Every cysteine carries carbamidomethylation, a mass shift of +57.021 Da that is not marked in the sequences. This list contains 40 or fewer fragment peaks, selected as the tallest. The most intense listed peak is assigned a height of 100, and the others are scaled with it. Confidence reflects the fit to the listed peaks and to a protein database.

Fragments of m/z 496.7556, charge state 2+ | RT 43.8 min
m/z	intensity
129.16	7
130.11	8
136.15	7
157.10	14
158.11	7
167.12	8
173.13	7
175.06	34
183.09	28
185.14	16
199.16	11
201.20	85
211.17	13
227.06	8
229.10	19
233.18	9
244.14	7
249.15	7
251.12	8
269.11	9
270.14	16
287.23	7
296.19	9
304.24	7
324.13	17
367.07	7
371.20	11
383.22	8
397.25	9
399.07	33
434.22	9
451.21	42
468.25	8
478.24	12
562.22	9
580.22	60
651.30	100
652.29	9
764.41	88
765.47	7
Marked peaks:
y1: 175.06
y2: 304.24
y3: 451.21
y4: 580.22
y5: 651.30
y6: 764.41
b2: 229.10
y1-H2O: 157.10
y2-NH3: 287.23
y3-NH3: 434.22
y4-H2O: 562.22
b2-H2O: 211.17
b3-H2O: 324.13
a2: 201.20
y5 isotope: 652.29
y6 isotope: 765.47
Candidate sequences:
* EVLAEFER (prob. 99%)
Monoisotopic mass: 991.4975 Da
Mass error: -0.8 ppm
Bond coverage: 6 of 7
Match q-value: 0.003
Protein's organism: Homo sapiens
Neutral mass: 991.497 Da
Specificity: one end was not made by the enzyme

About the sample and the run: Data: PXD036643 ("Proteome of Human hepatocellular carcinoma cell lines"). The biological source of the sample is Homo sapiens. Recorded for this sample: run type: fraction series; strain: HCCLM3; material: cultured cells; health: hepatocellular carcinoma; medium: DMEM with 10% fetal bovine serum; extract: whole-cell lysate tryptic peptides, high-pH reversed-phase fractionated; fraction: 1. Protease used: trypsin. Measured on Q Exactive HF (HCD). The fragment scans are low resolution (about ±0.5 m/z).